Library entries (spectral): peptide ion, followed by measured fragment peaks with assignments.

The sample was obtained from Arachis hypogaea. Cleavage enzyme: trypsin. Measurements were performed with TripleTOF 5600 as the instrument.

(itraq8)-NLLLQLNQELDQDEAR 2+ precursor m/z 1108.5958
136.0721=14 141.0926=25 143.1036=20 145.0983=28 147.1097=17
159.1042=14 161.1091=16 163.0998=34 175.1187=30[y1] 201.1829=40
204.0903=15 205.0937=17 219.1938=28 246.1569=25[y2] 255.0966=29
305.2130=25[whole tag] 323.2274=31 346.1614=18 351.1860=14 359.1325=14
375.1943=39[y3] 404.2849=15 418.3035=30 419.2381=31 419.2557=47[b1]
420.2264=28 420.2426=36 428.2072=14 451.3180=36 452.2820=15
490.2321=19[y4] 503.2298=16 532.3312=42[b2] 532.3506=22 560.2593=14
562.3102=22 587.3360=49 591.2803=14 618.2825=22[y5] 619.2787=32
645.4066=34 645.4322=31[b3] 661.3822=14 694.4034=14 719.4163=13
733.3155=25[y6] 755.4102=19 758.5021=35[b4] 763.3903=14 770.3841=14
790.4400=31 795.4705=19 806.4039=16 810.4708=35 841.4319=14
846.3991=14[y7] 847.4359=16 858.3329=14 860.4998=19 861.4649=25
879.4237=20 886.5759=31[b5] 896.4934=18 949.5019=14 975.4529=13[y8]
975.5411=15 999.6608=34[b6] 1005.5959=14 1016.5342=15 1023.5542=15
1026.5132=17 1050.4987=14 1055.5895=14 1060.5640=36 1085.5298=23
1088.4814=16 1096.6444=17 1099.6007=19[precursor-18(2+)] 1100.0615=33[precursor-17(2+)] 1217.5354=30[y10]
1310.5646=14 1313.7255=14 1330.6731=15 1354.7346=14 1356.6946=14
1359.7222=17 1369.7792=14 1371.7327=22 1406.6948=14 1425.8026=44
1425.8864=14 1458.6864=31[y12] 1459.7216=23 1618.9204=100 1620.8855=20
1937.9633=15 2111.1470=21 2179.1453=23 2208.2566=26 2662.2778=23
Chance of being right: 99%

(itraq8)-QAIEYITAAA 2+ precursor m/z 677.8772
133.0600=2 136.0746=33[Imm-Y] 141.0956=2 143.0806=4[y2-18] 143.1023=2
145.0966=5[int TA-28] 145.1085=1 147.1087=1 161.0905=7[y2] 173.0906=7[int TA]
197.1271=7[int IT-18] 201.1805=2 215.1371=2[int IT] 219.1916=2 232.1276=2[y3]
243.1356=1 244.1295=3[int TAA] 247.1065=1 249.1577=3 265.1178=2
268.1656=1 293.1149=2 305.2063=2 314.1724=2[int AIE] 343.1634=1
360.1926=17[int YIT-18] 378.2011=1[int YIT] 405.2704=2[a1] 420.2386=5 433.2690=24[b1]
451.3149=1 471.2209=4 476.3109=4[a2] 489.2334=4 491.2725=5
503.2962=1 504.3033=1 504.3055=29[b2] 505.3038=3 505.3238=1
588.3276=1 588.8270=2 588.8475=1 589.3924=1 589.3943=3[a3]
616.3837=1 617.3880=4 617.3905=32[b3] 618.3704=2 673.3594=1
691.3757=1 718.4341=5[a4] 719.3675=5 720.3460=1[y7-18] 720.3907=1
721.3601=1 745.4343=3 746.4273=6 746.4329=100[b4] 839.4320=1
863.4986=2 866.4310=3 867.4381=7 868.4060=1 868.4647=1
881.4744=1 881.4997=5[a5] 881.5281=1 891.4812=2[b5-18] 908.4890=2
909.4946=64[b5] 911.5129=1 965.4949=1 966.4685=1 966.5062=4
966.5360=2 1022.5543=3 1022.5711=3 1022.5846=12[b6] 1023.6187=1
1105.6179=17[b7-18] 1105.6221=12 1122.5883=3 1123.6212=9 1123.6333=3[b7]
Chance of being right: 99%

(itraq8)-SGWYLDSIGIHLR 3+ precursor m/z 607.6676
110.0698=39[Imm-H] 136.0742=100[Imm-Y] 141.0953=32 145.0971=33 147.1086=40
159.0917=57[Imm-W] 175.1161=34[y1] 201.1735=29 201.1833=75 203.1864=22
219.1922=59 221.1953=22 251.1464=25 255.0850=32 259.0918=41
288.1967=22 305.2037=22 305.2086=46 308.1805=12 323.2097=12
346.2181=12[y6-17(2+)] 362.2292=27 374.2310=13 387.1995=16 390.3027=16
392.2458=25[b1] 404.2719=13 418.2817=12 418.3031=24 419.2495=14
421.2479=17 425.2518=24 431.2611=16[b2-18] 433.3051=16 435.2306=12
440.2907=20 442.2800=13 449.2523=20 449.2703=25[b2] 451.3195=71
452.2805=45 461.2969=28 461.3185=17 475.3137=20 501.3061=11
505.2644=12 517.3790=12 519.2675=10 531.3660=15 533.3266=12
538.3435=23[y4] 539.2972=10 548.3776=19 549.3270=16 564.4070=17
574.4039=21 578.3494=14[y5-17] 583.3110=12 595.3671=57[y5] 598.3765=16
601.3229=11 621.3287=11 635.3129=11 635.3513=38[b3] 635.4165=17
649.2903=10 654.3242=12 654.3605=10 687.4802=12 708.4534=19[y6]
713.3386=13 719.4108=9 720.3251=8 734.4199=9 744.3881=12
746.3306=14 746.3584=25 746.3861=8 752.3969=8 770.4064=9
771.4201=9 779.4404=13 785.3789=14 788.4431=9 795.4563=12
795.5080=20 796.4943=14 798.3987=29[b4] 798.4437=18 802.4708=22
802.5129=16 810.3674=16 825.4731=8 840.4468=11 910.5063=37[y8]
926.4335=9 956.4391=13 956.4922=16 1023.5907=21[y9] 1026.5472=12
Chance of being right: 99%